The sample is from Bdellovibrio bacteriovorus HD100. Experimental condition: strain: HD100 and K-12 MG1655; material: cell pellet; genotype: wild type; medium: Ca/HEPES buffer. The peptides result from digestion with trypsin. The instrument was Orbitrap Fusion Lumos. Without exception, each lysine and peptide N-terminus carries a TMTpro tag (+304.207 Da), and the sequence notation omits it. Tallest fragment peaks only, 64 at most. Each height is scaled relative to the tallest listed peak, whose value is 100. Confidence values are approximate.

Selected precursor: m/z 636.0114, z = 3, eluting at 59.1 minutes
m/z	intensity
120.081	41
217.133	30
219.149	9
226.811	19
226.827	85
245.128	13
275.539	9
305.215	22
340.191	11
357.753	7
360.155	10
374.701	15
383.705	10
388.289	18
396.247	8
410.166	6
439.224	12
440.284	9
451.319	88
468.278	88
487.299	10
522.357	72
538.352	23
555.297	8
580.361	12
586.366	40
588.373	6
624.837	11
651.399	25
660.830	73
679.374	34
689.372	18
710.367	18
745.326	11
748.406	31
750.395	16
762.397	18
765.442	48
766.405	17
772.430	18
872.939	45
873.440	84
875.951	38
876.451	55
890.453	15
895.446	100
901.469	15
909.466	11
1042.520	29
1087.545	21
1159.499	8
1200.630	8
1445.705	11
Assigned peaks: 451.32 = y1 | 522.36 = y2 | 651.40 = y3 | 765.44 = y4 | 468.28 = b1 | 679.37 = b3 | 766.41 = b4 | 895.45 = b5 | 1042.52 = b6 | 440.28 = a1 | 120.08 = immonium F | 305.22 = intact tag
Assignment: YPNSEFVNEAK [very high, 99%]
Molecular formula: C74[13C]14H134N16[15N]4O26; Calculated monoisotopic mass: 1905.0129 Da; Mass error: -0.3 ppm; Matched intensity: 39%; Bond coverage: 9 of 10; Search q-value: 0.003; Protein: Competence protein ComL (comL, Q6MRG1); Residues: 143-153